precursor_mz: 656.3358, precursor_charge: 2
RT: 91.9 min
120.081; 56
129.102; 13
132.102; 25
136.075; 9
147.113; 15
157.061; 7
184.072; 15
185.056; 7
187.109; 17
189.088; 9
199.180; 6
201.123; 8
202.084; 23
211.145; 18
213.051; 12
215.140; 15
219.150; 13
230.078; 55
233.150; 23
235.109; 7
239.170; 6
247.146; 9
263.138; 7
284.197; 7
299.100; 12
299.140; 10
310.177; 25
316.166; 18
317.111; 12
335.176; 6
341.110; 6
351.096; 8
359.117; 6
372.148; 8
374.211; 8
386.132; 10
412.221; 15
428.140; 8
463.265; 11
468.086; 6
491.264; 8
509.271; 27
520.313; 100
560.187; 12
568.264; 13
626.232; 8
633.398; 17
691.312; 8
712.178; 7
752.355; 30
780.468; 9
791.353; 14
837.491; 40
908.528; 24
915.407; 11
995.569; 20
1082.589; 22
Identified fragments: 120.081 -> imm F, 129.102 -> y1-H2O, 136.075 -> imm Y, 147.113 -> y1, 202.084 -> a2, 211.145 -> internal LP, 213.051 -> b2-NH3, 230.078 -> b2, 299.100 -> b3-H2O, 310.177 -> y2, 317.111 -> b3, 374.211 -> internal PIY, 386.132 -> b4-H2O, 520.313 -> y4, 633.398 -> y5, 780.468 -> y6, 837.491 -> y7, 908.528 -> y8, 995.569 -> y9, 1082.589 -> y10
Proposed peptide: NDSSAGFLPIYK [confident]
Modified residues: none | Formula: C60H90N14O19 | Precursor mass error: +4.9 ppm | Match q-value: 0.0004 | Protein match: Cystathionine gamma-lyase (cth, F1QPF7) | Location: 7-18 | Termini: one end was not made by the enzyme | Order not shown by the fragments: N1-D2, P9-I10

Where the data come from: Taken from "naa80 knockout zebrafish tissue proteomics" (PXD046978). In terms of species, the sample is from Danio rerio. Experimental condition: material: gut; genotype: wild type. Digested with trypsin. Tandem mass spectra were obtained on Orbitrap Exploris 480 by means of HCD fragmentation.